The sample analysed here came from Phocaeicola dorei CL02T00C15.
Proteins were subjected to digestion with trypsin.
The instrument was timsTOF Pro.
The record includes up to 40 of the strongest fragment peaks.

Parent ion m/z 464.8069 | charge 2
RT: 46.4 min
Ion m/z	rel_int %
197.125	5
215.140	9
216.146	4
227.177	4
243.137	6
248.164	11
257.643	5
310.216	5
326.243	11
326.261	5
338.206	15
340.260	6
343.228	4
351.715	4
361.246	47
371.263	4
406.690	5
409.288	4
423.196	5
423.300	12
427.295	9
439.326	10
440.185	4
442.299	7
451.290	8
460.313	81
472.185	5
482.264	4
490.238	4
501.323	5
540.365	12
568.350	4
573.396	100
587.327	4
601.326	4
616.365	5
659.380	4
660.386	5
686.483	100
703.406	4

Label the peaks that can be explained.
215.140 → a2
227.177 → internal IL
243.137 → b2
248.164 → y2
326.243 → internal LLV
338.206 → b3-H2O
340.260 → internal ILL
343.228 → y3-H2O
361.246 → y3
427.295 → internal LVLT
439.326 → internal ILLV
442.299 → y4-H2O
451.290 → b4-H2O
460.313 → y4
573.396 → y5
686.483 → y6

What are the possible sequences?
- EILLVLTK | 0.99

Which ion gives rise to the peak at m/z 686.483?
That's y6 at m/z 686.483, in other words the last 6 residues (LLVLTK), charge 1+.

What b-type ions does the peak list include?
b2.

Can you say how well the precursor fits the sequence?
The error is -1.3 ppm relative to the theoretical m/z of 464.8075.

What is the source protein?
Mfa1 family fimbria major subunit (E1J06_19770, A0A0K2HG61), residues 81 to 88; it is shared, with other genes numbering 2.